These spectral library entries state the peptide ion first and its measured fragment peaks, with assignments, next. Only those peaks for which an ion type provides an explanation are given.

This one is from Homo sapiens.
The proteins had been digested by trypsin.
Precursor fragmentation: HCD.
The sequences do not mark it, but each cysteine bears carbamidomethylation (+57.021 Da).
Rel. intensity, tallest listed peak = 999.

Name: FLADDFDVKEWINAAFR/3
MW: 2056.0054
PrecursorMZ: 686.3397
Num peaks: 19
159.091 59 imm(W)
175.119 199 y1
228.135 48 IN internal
233.165 999 a2
235.108 42 DF-CO internal
261.160 310 b2
263.104 41 DF internal
302.097 150 ADD internal
378.130 68 DDF internal
567.805 62 y9 2+
578.304 208 y5
691.390 165 y6
805.902 49 y13 2+
863.414 152 y14 2+
877.465 388 y7
898.931 581 y15 2+
955.473 78 y16 2+
1006.508 476 y8
1134.602 374 y9
Estimated confidence: firm

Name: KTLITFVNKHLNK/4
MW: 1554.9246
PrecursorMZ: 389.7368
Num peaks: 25
110.071 88 imm(H)
120.081 999 imm(F)
129.102 529 y1-H2O
130.086 127 y1-NH3
147.112 139 y1
230.149 70 b2
243.144 126 y2-H2O
244.129 60 y2-NH3
261.155 213 y2
325.223 85 b3-H2O
326.207 74 b3-NH3
343.233 317 b3
365.192 58 HLN internal
374.236 138 y3
377.221 115 y6 2+
426.755 155 y7 2+
456.317 166 b4
493.286 158 y4-H2O
500.288 115 y8 2+
511.297 260 y4
539.354 65 b5-H2O
639.393 112 y5
736.409 86 y6-NH3
753.434 238 y6
852.496 59 y7
Estimated confidence: firm

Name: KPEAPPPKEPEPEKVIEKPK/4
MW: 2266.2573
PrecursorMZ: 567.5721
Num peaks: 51
129.102 999 y1-H2O
130.086 84 y1-NH3
147.113 159 y1
169.097 64 b3-H2O 2+
185.165 58 VI-CO internal
199.107 265 PE-CO internal
213.159 73 VI internal
226.154 494 b2
227.102 556 PE internal
240.133 205 KE-H2O internal
244.165 597 y2
258.144 92 KE internal
262.147 131 b5 2+
298.139 258 PEA internal
310.673 60 b6 2+
323.207 134 PPK internal
337.186 100 b3-H2O
355.197 297 b3
372.260 167 y3
408.224 60 b4-H2O
409.206 110 b4-NH3
420.259 127 PPPK internal
421.281 80 y7 2+
426.233 628 b4
433.226 60 b12 3+
478.763 61 b9-H2O 2+
487.768 92 b9 2+
501.303 163 y4
523.287 475 b5
534.325 424 y9 2+
549.304 75 PPPKE internal
582.331 98 y15 3+
591.809 74 b11-H2O 2+
600.815 196 b11 2+
614.385 357 y5
614.681 108 y16 3+
620.338 127 b6
647.372 237 y11 2+
678.347 61 PPKEPE internal
696.395 68 PEKVIE internal
702.889 181 y12-H2O 2+
713.453 271 y6
713.862 81 b13 2+
775.945 65 y13 2+
824.473 190 y14 2+
841.546 95 y7
872.995 167 y15 2+
921.521 134 y16 2+
974.536 72 b9
1067.643 191 y9
1293.736 116 y11
Estimated confidence: firm

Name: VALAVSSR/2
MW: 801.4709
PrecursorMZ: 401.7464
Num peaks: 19
143.119 474 a2
157.135 111 AL-CO internal
171.114 715 b2
175.120 18 y1
185.130 217 AL internal
256.167 33 ALA internal
262.155 14 y2
284.199 266 b3
316.692 127 y6 2+
327.242 62 a4
332.159 16 y3-NH3
349.186 290 y3
355.237 94 b4
448.255 700 y4
454.303 12 b5
519.293 925 y5
615.351 10 y6-NH3
632.378 999 y6
703.416 339 y7
Estimated confidence: firm